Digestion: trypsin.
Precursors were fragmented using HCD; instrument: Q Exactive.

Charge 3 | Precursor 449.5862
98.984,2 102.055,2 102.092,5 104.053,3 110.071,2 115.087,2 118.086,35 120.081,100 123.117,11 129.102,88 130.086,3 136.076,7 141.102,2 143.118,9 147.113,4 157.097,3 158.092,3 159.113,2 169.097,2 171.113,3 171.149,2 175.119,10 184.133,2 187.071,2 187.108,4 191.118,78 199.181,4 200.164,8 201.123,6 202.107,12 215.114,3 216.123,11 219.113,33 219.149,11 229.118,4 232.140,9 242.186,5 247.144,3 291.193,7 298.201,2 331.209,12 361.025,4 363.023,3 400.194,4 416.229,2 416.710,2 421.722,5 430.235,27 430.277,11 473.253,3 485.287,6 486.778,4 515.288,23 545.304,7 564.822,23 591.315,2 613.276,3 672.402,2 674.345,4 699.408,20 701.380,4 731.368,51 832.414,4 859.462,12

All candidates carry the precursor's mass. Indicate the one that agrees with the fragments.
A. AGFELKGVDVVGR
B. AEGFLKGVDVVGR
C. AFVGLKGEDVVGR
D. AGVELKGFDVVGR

C (AFVGLKGEDVVGR). In terms of matched b and y ions, the counts are 6 for A, 6 for B, 13 for C and 5 for D.

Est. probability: 0.99
Marked peaks:
E immonium	102.055
F immonium	120.081
int(VG-CO)	129.102
int(GL-CO)	143.118
int(VG)	157.097
y1-NH3	158.092
int(GL)	171.113
y1	175.119
int(GE)	187.071
a2	191.118
y2-NH3	215.114
b2	219.113
int(FV-CO)	219.149
y2	232.140
int(LK)	242.186
int(FV)	247.144
y3	331.209
y8-NH3^2	421.722
y8^2	430.235
y4	430.277
y9^2	486.778
y10^2	515.288
y5	545.304
y11^2	564.822
y6	674.345
y7	731.368
y8	859.462